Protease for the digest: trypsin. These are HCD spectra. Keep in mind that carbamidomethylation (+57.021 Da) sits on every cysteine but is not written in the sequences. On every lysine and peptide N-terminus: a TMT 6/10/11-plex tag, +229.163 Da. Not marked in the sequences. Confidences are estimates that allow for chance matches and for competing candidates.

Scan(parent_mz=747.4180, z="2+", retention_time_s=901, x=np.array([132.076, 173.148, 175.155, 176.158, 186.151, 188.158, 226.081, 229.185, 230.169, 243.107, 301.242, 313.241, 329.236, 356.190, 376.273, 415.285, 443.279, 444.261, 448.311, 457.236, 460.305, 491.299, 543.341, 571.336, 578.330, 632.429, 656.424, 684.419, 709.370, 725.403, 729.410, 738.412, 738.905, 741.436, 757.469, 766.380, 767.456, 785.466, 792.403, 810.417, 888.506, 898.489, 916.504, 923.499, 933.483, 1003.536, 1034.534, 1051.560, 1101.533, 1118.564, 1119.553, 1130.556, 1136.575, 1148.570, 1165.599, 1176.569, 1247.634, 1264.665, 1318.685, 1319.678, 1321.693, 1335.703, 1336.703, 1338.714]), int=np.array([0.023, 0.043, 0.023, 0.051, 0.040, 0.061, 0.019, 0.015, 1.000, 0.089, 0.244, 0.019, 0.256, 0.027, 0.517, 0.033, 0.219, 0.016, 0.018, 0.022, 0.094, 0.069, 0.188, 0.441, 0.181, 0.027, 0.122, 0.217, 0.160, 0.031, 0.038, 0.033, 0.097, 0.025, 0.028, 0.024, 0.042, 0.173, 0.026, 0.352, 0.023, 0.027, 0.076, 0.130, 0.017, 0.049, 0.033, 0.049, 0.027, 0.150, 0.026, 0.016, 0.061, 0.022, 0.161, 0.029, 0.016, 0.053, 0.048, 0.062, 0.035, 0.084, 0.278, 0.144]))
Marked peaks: 376.273 y1 +K; 491.299 y2 +D; 578.330 y3 +S; 709.370 y4 +M; 810.417 y5 +T; 923.499 y6 +I; 1051.560 y7 +Q; 1165.599 y8 +N; 329.236 b1 +V; 443.279 b2 +N; 571.336 b3 +Q; 684.419 b4 +I; 785.466 b5 +T; 916.504 b6 +M; 1003.536 b7 +S; 1118.564 b8 +D; 792.403 y5-H2O; 1034.534 y7-NH3; 1148.570 y8-NH3; 767.456 b5-H2O; 898.489 b6-H2O; 1101.533 b8-NH3; 301.242 a1; 415.285 a2; 543.341 a3; 656.424 a4; 757.469 a5; 888.506 a6; 738.412 precursor-H2O++; 738.905 precursor-NH3++; 243.107 int NQ; 356.190 int NQI; 457.236 int NQIT; 230.169 tag ion
Plausible peptides:
  VNQITMSDK [0.99]
Modifications: only the fixed ones | Formula: C58[13C]8H114N14[15N]2O20S | Mass error: -7.4 ppm | Explained intensity: 79% | Cleavages seen: 8 of 8 | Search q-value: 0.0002 | Measured neutral mass: 1492.821 Da